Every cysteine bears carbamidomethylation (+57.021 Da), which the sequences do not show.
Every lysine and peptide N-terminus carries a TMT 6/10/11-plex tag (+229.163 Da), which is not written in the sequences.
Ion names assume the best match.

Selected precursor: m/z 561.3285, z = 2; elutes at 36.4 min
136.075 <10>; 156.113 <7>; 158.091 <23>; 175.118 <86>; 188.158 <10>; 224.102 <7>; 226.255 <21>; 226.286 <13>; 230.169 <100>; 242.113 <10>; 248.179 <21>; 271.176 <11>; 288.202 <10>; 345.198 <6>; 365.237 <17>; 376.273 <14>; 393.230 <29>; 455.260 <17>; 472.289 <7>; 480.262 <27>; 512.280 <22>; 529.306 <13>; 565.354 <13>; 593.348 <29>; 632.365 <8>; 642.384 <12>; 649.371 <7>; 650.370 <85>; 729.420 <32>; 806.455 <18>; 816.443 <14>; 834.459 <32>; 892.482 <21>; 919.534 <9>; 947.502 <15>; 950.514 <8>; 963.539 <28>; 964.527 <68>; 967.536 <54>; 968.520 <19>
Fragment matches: y1 175.118, y2 288.202, y4 472.289, y5 529.306, y6 642.384, y7 729.420, b1 393.230, b2 480.262, b3 593.348, b4 650.370, b6 834.459, y1-NH3 158.091, y2-NH3 271.176, y4-NH3 455.260, y5-NH3 512.280, b4-H2O 632.365, b6-H2O 816.443, a1 365.237, a3 565.354, a6 806.455, int(GPS-H2O) 224.102, int(GPS) 242.113, immonium Y 136.075, whole tag 230.169
Best match: YSLGPSLR (0.99)
Chemical formula: C48[13C]4H85N12[15N]O14 | Calculated monoisotopic mass: 1120.6443 Da | Matched intensity: 66% | Cleavages seen: 6 of 7 | Protein match: Inositol 1,4,5-trisphosphate-gated calcium channel ITPR3 (ITPR3, Q14573) | Neutral mass: 1120.642 Da | Residues the ladder does not order: P5-S6

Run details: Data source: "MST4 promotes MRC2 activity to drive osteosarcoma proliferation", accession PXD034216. Material from Homo sapiens was analysed. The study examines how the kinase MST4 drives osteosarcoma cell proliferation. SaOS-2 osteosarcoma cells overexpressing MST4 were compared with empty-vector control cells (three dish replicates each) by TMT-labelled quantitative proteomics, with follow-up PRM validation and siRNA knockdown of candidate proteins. Sample conditions: strain: SaOS-2; material: osteosarcoma cells; tmt mix: MST4 overexpression and empty vector control, three replicates each. The proteins were cleaved with trypsin. Data were collected with HCD fragmentation on Orbitrap Fusion.